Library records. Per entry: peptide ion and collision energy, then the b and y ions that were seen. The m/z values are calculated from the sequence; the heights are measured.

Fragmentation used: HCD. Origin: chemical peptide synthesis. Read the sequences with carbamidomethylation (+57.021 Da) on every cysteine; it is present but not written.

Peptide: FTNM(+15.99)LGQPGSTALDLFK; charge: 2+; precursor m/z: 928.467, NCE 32
147.113=50 <y1>
249.123=40 <b2>
294.181=100 <y2>
363.166=140 <b3>
407.265=80 <y3>
510.202=170 <b4>
522.292=110 <y4>
524.787=10 <y10++>
623.286=50 <b5>
635.376=60 <y5>
680.307=50 <b6>
706.413=60 <y6>
807.461=50 <y7>
808.366=50 <b7>
894.493=50 <y8>
951.515=60 <y9>
1048.567=999 <y10>
1176.626=30 <y11>
1233.647=330 <y12>
1346.731=100 <y13>
1493.767=20 <y14>

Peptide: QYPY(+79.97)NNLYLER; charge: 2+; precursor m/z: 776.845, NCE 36
175.119=430 <y1>
292.129=60 <b2>
304.162=160 <y2>
417.246=290 <y3>
580.309=539 <y4>
631.284=999 <y9++>
693.393=230 <y5>
712.816=20 <y10++>
807.436=250 <y6>
921.479=480 <y7>
1164.509=420 <y8>
1261.561=879 <y9>

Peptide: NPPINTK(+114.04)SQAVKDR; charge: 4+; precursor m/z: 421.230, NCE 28
175.119=120 <y1>
212.103=80 <b2>
290.146=30 <y2>
294.677=50 <y5++>
309.156=30 <b3>
382.879=150 <y9+++>
402.222=779 <y7++>
418.241=190 <y3>
422.240=60 <b4>
458.588=30 <y11+++>
490.939=999 <y12+++>
503.267=30 <b13+++>
523.291=679 <y8++>
536.283=60 <b5>
573.815=200 <y9++>
588.346=200 <y5>
630.836=350 <y10++>
687.378=150 <y11++>
716.405=30 <y6>
735.905=90 <y12++>
803.437=100 <y7>